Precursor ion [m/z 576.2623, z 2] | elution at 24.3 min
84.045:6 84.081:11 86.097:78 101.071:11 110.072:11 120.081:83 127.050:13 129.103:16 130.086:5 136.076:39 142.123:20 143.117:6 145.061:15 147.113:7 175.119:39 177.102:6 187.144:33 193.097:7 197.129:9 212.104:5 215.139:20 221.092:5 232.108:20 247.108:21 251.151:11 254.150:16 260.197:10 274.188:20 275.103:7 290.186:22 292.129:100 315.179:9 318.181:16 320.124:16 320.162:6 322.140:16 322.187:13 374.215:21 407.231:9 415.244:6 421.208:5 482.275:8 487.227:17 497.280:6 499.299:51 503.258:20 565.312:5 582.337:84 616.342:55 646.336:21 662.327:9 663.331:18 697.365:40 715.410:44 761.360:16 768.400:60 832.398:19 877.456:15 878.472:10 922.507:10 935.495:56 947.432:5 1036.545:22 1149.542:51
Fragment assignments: 175.119: y1 +R | 499.299: y4 +PNL | 646.336: y5 +M(ox) | 761.360: y6 +D | 832.398: y7 +A | 320.124: b2 +(cam)-DF | 482.275: y4-NH3 | 582.337: y5-CH4SO | 697.365: y6-CH4SO | 768.400: y7-CH4SO | 145.061: a1 | 292.129: a2 | 86.097: imm. L/I | 120.081: imm. F
Ranking:
1. (cam)-DFADM(ox)PNLR	0.60
2. D(cam)FADM(ox)PNLR	0.05
3. another sequence or form	0.35

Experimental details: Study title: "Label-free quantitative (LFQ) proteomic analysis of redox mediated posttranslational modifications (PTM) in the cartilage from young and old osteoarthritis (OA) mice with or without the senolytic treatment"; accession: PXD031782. Species of origin: Mus musculus. The study asks whether intra-articular senolytic treatment (UBX0101, a p53/MDM2 interaction inhibitor) changes oxidative post-translational modifications (advanced glycation and lipoxidation end products) and protein abundance in knee joint cartilage of young and aged mice with surgically induced osteoarthritis. Young (10 week) and aged (19 month) male mice received anterior cruciate ligament transection and then vehicle or UBX0101 injections, and cartilage proteins were analysed by label-free proteomics. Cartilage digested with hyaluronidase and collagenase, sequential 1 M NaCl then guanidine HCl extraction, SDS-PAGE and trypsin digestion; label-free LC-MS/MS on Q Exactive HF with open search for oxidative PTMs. Sample details: strain: C57BL/6; material: knee joint cartilage; health: osteoarthritis (anterior cruciate ligament transection). Proteins were cut into peptides with trypsin. Analysis was carried out on Q Exactive HF.